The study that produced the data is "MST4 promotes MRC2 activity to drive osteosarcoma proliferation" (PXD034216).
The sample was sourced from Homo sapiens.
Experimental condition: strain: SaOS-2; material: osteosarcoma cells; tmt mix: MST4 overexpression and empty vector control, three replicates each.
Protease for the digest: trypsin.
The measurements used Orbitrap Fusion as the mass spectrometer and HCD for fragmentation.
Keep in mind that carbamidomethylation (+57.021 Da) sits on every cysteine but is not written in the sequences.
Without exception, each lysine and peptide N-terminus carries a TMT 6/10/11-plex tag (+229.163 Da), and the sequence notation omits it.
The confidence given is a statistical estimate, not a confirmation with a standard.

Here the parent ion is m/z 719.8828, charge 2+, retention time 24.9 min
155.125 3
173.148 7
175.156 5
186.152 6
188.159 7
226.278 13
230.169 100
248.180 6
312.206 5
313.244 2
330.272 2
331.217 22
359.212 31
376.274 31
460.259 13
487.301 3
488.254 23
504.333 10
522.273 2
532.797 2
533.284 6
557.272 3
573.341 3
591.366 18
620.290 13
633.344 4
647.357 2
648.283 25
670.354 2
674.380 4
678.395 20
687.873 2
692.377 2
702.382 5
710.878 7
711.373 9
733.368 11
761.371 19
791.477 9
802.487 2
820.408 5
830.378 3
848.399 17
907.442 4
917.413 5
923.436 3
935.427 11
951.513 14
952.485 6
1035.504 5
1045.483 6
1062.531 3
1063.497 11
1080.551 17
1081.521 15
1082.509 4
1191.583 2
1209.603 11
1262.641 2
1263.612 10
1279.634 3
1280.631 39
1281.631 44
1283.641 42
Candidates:
  EECLSSQK | confident, 99%
Modified residues: only the fixed ones
Matched intensity: 61%
Bonds covered: 7 of 7
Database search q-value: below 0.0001
Neutral mass: 1437.751 Da
Fragment matches:
- 230.169: whole tag
- 359.212: b1
- 376.274: y1
- 648.283: b3
- 488.254: b2
- 331.217: a1
- 678.395: y4
- 761.371: b4
- 591.366: y3
- 1080.551: y7
- 848.399: b5
- 951.513: y6
- 620.290: a3
- 460.259: a2
- 733.368: a4
- 935.427: b6
- 1063.497: b7
- 504.333: y2
- 791.477: y5
- 711.373: precursor-17^2
- 710.878: precursor-18^2
- 1045.483: b7-18
- 917.413: b6-18
- 820.408: a5
- 907.442: a6
- 1062.531: y7-18
- 487.301: y2-17